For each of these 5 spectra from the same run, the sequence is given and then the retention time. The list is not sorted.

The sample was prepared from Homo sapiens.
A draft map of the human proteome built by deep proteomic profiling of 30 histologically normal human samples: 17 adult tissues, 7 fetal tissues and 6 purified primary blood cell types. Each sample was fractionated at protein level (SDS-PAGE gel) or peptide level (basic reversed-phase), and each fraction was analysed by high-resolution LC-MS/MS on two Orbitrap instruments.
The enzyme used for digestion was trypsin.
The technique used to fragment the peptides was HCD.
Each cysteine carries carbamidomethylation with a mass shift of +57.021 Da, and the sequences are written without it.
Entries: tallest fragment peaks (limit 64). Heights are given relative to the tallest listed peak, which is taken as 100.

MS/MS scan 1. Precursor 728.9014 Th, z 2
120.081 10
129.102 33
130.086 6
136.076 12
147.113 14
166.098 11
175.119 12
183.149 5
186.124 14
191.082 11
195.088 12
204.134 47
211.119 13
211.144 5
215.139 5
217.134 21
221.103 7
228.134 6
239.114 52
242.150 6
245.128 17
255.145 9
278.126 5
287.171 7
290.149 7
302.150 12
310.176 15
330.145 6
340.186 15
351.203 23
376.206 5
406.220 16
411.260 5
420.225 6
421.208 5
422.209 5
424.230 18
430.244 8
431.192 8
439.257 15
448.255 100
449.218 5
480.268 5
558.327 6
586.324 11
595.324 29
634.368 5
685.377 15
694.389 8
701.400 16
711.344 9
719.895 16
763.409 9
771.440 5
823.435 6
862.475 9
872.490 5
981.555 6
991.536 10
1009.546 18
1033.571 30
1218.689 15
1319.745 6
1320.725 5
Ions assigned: 147.113: y1, 204.134: y2, 351.203: y3, 448.255: y4, 595.324: y5, 694.389: y6, 823.435: y7, 1033.571: y9, 1218.689: y11, 1319.745: y12, 239.114: b2, 424.230: b4, 634.368: b6, 763.409: b7, 862.475: b8, 1009.546: b9, 129.102: y1-H2O, 130.086: y1-NH3, 186.124: y2-H2O, 430.244: y4-H2O, 221.103: b2-H2O, 278.126: b3-H2O, 406.220: b4-H2O, 991.536: b9-H2O, 211.119: a2, 981.555: a9, 719.895: precursor-H2O^2, 183.149: internal PL-CO, 211.144: internal PL, 217.134: internal FP-CO, 245.128: internal FP, 287.171: internal TGK, 302.150: internal PFG, 340.186: internal PLE, 439.257: internal PLEV, 449.218: internal FPFG, 586.324: internal PLEVF, 120.081: F immonium
Top hit: HTGKPLEVFPFGK - very high, 99%
Recorded at 34.3 min

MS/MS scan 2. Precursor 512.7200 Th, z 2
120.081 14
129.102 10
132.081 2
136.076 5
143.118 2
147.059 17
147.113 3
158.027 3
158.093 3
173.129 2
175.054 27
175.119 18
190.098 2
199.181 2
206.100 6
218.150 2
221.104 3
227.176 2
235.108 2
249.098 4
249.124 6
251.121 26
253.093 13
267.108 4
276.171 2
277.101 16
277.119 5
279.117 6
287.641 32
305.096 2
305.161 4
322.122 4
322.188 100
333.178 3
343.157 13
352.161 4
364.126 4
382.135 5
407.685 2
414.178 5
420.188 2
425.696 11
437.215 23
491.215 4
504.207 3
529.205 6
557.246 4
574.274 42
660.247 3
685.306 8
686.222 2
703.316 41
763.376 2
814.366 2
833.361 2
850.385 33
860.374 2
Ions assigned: 175.119: y1, 322.188: y2, 437.215: y3, 574.274: y4, 287.641: y4^2, 703.316: y5, 352.161: y5^2, 850.385: y6, 425.696: y6^2, 175.054: b1, 322.122: b2, 158.093: y1-NH3, 305.161: y2-NH3, 420.188: y3-NH3, 557.246: y4-NH3, 685.306: y5-H2O, 343.157: y5-H2O^2, 833.361: y6-NH3, 147.059: a1, 504.207: precursor-NH3^2, 249.098: internal EH-H2O, 249.124: internal FE-CO, 253.093: internal HD, 267.108: internal EH, 277.119: internal FE, 364.126: internal EHD-H2O, 382.135: internal EHD, 414.178: internal FEH, 529.205: internal FEHD, 120.081: F immonium
Top hit: [+43.0058]-MFEHDFR - very high, 99%
Recorded at 45.0 min

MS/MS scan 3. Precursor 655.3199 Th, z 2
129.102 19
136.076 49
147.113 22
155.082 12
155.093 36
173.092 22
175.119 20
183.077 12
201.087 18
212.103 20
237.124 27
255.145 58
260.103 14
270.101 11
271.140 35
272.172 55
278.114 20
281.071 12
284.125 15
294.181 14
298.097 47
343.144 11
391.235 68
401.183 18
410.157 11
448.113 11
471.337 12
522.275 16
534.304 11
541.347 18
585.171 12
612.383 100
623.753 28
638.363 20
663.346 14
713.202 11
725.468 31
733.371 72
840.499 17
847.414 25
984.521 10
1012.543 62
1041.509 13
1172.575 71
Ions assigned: 175.119: y1, 272.172: y2, 541.347: y5, 612.383: y6, 725.468: y7, 840.499: y8, 1012.543: y10, 1172.575: y11, 298.097: b2, 585.171: b5, 255.145: y2-NH3, 270.101: a2, 448.113: internal CGDD
Top hit: HCGDDIAGLVPR - very high, 99%
Recorded at 32.2 min

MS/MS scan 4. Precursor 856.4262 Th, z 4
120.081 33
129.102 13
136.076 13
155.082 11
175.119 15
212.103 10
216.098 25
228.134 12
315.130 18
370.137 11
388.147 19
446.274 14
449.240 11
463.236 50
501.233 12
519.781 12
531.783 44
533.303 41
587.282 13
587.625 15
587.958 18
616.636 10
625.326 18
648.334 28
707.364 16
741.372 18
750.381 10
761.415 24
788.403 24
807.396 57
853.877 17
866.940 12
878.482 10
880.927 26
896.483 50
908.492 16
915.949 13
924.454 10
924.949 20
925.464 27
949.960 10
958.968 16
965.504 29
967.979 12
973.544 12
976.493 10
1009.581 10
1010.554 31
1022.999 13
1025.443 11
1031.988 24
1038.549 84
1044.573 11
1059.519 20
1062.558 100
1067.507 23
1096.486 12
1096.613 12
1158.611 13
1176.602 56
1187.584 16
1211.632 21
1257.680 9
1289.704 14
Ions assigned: 175.119: y1, 446.274: y4, 533.303: y5, 648.334: y6, 761.415: y7, 908.492: y8, 965.504: y9, 1062.558: y10, 531.783: y10^2, 1176.602: y11, 1289.704: y12, 788.403: b8, 925.464: b9, 463.236: b9^2, 1038.549: b10, 519.781: b10^2, 625.326: b12^2, 750.381: b14^2, 807.396: b15^2, 880.927: b16^2, 587.625: b16^3, 924.454: b17^2, 616.636: b17^3, 967.979: b18^2, 1031.988: b19^2, 1067.507: b20^2, 1158.611: y11-H2O, 741.372: b14-H2O^2, 915.949: b17-NH3^2, 958.968: b18-H2O^2, 1022.999: b19-H2O^2, 1010.554: a10, 155.082: internal PG, 212.103: internal PN, 216.098: internal SQ, 228.134: internal IN, 120.081: F immonium, 136.076: Y immonium, 587.958: b16^3 iso1, 924.949: b17^2 iso1
Top hit: ARPASSFAHIPNYSNFSSQAINPGFLDSGTIR - very high, 99%
Recorded at 57.4 min

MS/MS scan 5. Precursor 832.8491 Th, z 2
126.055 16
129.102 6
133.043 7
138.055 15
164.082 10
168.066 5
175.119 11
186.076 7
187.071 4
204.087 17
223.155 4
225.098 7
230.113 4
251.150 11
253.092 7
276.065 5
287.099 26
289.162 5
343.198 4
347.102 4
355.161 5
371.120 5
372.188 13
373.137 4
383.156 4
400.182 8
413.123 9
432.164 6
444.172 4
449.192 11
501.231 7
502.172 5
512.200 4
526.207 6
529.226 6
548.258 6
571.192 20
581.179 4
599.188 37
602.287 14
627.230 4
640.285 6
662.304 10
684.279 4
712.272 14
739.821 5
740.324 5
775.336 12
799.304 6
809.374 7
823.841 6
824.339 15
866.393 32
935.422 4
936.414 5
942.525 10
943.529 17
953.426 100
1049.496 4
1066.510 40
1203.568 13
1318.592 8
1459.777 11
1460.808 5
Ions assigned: 175.119: y1, 289.162: y2, 449.192: y3, 548.258: y4, 662.304: y5, 809.374: y6, 866.393: y7, 953.426: y8, 1066.510: y9, 1203.568: y10, 602.287: y10^2, 1318.592: y11, 739.821: y12^2, 775.336: y13^2, 187.071: b2, 347.102: b3, 599.188: b5, 712.272: b6, 799.304: b7, 432.164: y3-NH3, 935.422: y8-H2O, 581.179: b5-H2O, 571.192: a5, 684.279: a6, 823.841: precursor-H2O^2, 824.339: precursor-NH3^2, 223.155: internal HL-CO, 225.098: internal DH-CO, 251.150: internal HL, 253.092: internal DH, 276.065: internal CD, 413.123: internal CDH, 526.207: internal CDHL, 133.043: C(cam) immonium, 740.324: y12^2 iso1
Top hit: N[+0.9840]ACDHLSGFNVCNR - very high, 99%
Recorded at 31.6 min